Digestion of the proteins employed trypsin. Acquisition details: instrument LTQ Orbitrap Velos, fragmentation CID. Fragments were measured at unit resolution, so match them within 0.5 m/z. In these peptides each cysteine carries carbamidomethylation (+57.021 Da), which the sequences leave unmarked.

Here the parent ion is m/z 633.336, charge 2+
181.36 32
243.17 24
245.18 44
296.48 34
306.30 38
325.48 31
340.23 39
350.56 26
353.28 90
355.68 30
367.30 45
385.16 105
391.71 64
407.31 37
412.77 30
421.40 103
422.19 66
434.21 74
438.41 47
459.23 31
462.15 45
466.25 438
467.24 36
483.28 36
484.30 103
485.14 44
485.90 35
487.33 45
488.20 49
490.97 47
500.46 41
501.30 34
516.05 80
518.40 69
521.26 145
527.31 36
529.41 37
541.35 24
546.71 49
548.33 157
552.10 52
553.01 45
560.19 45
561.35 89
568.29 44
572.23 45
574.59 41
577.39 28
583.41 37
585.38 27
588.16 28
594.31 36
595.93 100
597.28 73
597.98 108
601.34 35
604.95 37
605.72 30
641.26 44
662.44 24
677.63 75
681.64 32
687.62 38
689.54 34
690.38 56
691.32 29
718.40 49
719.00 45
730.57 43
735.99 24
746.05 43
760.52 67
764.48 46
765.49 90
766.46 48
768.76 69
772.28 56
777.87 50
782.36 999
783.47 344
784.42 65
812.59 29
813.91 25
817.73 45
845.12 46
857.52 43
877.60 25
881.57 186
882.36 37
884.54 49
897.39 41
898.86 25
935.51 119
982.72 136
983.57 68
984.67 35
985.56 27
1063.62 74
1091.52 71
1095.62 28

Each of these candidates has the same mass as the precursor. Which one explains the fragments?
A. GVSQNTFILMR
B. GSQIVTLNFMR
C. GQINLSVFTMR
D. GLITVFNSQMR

D - GLITVFNSQMR.

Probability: 0.99
What each peak is: 306.30 = y2 | 434.21 = y3 | 521.26 = y4 | 782.36 = y6 | 881.57 = y7 | 1095.62 = y9 | 548.33 = y9^2 | 385.16 = b4 | 484.30 = b5 | 1091.52 = b10 | 595.93 = y10-H2O^2 | 367.30 = b4-H2O | 466.25 = b5-H2O | 467.24 = b5-H2O iso1 | 485.14 = b5 iso1 | 783.47 = y6 iso1